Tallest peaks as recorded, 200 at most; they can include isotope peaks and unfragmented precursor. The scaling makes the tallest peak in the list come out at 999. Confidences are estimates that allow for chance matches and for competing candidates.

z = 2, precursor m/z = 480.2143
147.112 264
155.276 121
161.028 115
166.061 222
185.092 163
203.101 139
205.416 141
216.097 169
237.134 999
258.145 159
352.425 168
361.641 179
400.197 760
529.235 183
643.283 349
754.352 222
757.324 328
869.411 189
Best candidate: VHYENNSP (very high)
Elemental formula: C41H58N12O15; Calculated monoisotopic mass: 958.4145 Da; Matched intensity: 60%; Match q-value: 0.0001; Protein: Dolichyl-diphosphooligosaccharide--protein glycosyltransferase subunit 1 (RPN1, P04843); Species: Homo sapiens; Precursor neutral mass: 958.414 Da; Termini: one end was not made by the enzyme; Stretches of unproven order: V1-H2, S7-P8
Annotated peaks: {"237.134": "b2", "400.197": "b3", "643.283": "b5", "757.324": "b6", "529.235": "b4", "185.092": "y2-18", "203.101": "y2"}

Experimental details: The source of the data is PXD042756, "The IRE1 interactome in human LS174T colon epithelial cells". Sample source (organism): Homo sapiens. Recorded for this sample: strain: LS174T; material: colon epithelial cell line. Digestion enzyme: trypsin. Data were collected on Q Exactive. Fragment peaks have been charge-reduced to 1+ wherever their charge could be determined.